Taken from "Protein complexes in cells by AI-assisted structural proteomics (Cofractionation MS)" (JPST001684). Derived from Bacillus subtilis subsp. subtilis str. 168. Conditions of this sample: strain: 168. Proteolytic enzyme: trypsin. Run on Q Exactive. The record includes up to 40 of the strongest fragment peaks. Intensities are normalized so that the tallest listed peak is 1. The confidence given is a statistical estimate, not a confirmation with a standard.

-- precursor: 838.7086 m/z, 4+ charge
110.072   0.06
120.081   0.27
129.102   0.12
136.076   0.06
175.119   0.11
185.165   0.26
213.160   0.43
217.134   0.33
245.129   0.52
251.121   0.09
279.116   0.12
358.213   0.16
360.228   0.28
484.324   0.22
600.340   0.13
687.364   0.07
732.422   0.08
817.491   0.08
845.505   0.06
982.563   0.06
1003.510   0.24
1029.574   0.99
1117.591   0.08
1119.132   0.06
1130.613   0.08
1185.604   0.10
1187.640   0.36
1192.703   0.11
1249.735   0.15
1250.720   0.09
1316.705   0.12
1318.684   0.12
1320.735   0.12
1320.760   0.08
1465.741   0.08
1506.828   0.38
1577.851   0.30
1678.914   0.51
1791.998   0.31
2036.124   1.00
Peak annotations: y1 +R (175.119); y6 (732.422); y7 +L (845.505); y8 +H (982.563); y10 +PL (1192.703); y11 +G (1249.735); y12 +A (1320.760); y14 +GE (1506.828); y15 +A (1577.851); y16 +T (1678.914); y17 +I (1791.998); y19 +PF (2036.124); b6 (600.340); b7 +S (687.364); b10 +STQ (1003.510); b13 +ISL (1316.705); b12-18 (1185.604); internal PF-28 (217.134); internal PF (245.129); internal LPF (358.213); imm H (110.072); imm F (120.081)
Best hit: KDLSGVSSTQISLPFITAGEAGPLHLELTLTR
Confidence: good, 90%
Could also be: n/a
PTMs: none
Mass error: -1.0 ppm
Share of listed intensity explained: 59%
Bonds covered: 15 of 31
From protein: Chaperone protein DnaK (dnaK, P17820)
Taxon: Bacillus subtilis
Precursor neutral mass: 3350.805 Da
Order not shown by the fragments: K1-V6, S8-Q10, I11-L13, P14-F15, G19-E20, P23-L24, E27-T31